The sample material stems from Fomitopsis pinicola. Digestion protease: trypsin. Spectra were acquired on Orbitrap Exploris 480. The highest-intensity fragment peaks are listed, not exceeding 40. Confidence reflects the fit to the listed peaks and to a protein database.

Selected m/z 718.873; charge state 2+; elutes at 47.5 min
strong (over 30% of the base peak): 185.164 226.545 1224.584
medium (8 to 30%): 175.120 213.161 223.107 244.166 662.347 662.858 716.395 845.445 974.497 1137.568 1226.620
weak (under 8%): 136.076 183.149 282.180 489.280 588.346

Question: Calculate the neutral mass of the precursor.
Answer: The calculation (m/z − 1.00728) × 2 returns 1435.731 Da.

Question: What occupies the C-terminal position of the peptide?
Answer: Arginine, symbol R.

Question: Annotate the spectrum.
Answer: 175.12 = y1 +R, 489.28 = y4 +NSL, 588.35 = y5 +V, 716.40 = y6 +Q, 845.45 = y7 +E, 974.50 = y8 +E, 1137.57 = y9 +Y, 1224.58 = y10 +S, 213.16 = b2 +IV, 282.18 = b3-H2O, 185.16 = a2, 136.08 = imm. Y

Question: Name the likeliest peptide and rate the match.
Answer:
1. IVSYEEQVNSLR	99%